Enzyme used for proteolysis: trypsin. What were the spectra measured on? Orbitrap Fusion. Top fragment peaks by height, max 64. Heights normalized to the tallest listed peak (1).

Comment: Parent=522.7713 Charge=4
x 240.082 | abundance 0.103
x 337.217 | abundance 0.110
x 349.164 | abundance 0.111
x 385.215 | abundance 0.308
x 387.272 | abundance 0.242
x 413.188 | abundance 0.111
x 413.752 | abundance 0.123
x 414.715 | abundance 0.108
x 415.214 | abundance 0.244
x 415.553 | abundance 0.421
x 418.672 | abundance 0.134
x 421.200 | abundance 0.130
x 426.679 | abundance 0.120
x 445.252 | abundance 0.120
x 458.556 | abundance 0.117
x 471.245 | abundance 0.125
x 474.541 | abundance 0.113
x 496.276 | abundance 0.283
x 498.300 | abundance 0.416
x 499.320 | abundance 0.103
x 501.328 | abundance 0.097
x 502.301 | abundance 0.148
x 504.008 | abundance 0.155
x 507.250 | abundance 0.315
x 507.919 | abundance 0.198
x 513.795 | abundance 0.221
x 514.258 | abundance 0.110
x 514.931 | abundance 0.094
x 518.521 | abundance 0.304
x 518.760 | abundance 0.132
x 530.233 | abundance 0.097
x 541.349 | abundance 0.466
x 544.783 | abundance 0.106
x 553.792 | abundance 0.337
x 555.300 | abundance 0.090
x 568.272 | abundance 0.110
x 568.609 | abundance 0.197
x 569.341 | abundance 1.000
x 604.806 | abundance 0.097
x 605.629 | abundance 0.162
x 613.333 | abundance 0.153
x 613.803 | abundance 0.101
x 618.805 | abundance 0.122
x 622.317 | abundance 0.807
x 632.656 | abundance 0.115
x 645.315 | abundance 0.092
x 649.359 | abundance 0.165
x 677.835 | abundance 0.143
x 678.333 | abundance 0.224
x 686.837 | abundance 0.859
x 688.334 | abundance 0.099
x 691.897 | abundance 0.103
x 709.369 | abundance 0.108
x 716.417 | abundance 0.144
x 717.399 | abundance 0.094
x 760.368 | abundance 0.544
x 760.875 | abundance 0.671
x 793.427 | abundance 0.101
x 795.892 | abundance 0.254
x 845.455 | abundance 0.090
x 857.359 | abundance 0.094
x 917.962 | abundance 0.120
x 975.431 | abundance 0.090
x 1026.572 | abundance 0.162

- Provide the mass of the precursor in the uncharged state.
  Taking the proton mass 1.00728 off the m/z and then multiplying by 4 gives 2087.056 Da.

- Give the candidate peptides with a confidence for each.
  RVELAFEHDRWFDLVR, 99%

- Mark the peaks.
  385.215 b3 | 387.272 y3 | 414.715 b7-NH3^2+ | 415.214 y9^3+ | 496.276 y7^2+ | 498.300 b4 | 502.301 y4 | 507.250 y11^3+ | 518.521 precursor-NH3^4+ | 544.783 y8-H2O^2+ | 553.792 y8^2+ | 569.341 b5 | 605.629 b14^3+ | 613.803 y9-NH3^2+ | 618.805 b10-NH3^2+ | 622.317 y9^2+ | 649.359 y5 | 677.835 y10-H2O^2+ | 678.333 y10-NH3^2+ | 686.837 y10^2+ | 716.417 b6 | 760.368 y11^2+ | 760.875 y11^2+ isotope | 795.892 y12^2+ | 845.455 b7

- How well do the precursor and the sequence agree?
  The calculated m/z comes out at 522.7748, for an error of -6.7 ppm.

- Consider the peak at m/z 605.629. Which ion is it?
  mz=605.629; ion=b14^3+; description=the first 14 residues (RVELAFEHDRWFDL), charge 3+